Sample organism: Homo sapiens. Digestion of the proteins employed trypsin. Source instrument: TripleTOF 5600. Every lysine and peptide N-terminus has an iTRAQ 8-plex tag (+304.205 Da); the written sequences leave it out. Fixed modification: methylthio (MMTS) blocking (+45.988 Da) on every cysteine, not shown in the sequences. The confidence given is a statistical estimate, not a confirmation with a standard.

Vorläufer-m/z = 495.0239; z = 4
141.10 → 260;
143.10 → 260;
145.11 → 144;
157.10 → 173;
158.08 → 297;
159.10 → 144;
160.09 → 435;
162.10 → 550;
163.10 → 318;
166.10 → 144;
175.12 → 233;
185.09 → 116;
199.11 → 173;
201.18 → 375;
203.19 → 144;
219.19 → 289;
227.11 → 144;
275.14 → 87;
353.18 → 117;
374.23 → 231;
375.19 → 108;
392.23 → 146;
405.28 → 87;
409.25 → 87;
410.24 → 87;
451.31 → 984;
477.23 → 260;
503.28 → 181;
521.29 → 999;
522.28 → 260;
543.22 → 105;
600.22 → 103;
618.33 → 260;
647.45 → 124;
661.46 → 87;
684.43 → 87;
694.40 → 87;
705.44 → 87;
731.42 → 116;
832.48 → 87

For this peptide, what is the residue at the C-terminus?
Lysine, written K.

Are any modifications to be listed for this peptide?
No, none.

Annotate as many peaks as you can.
y5^2+ 410.24
y1 451.31
b2-H2O 503.28
b2 521.29
int(PESNDG) 600.22
b3 618.33
y3 647.45
b4 731.42

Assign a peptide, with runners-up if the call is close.
1. SEPIPESNDGPVK (confidence 99%)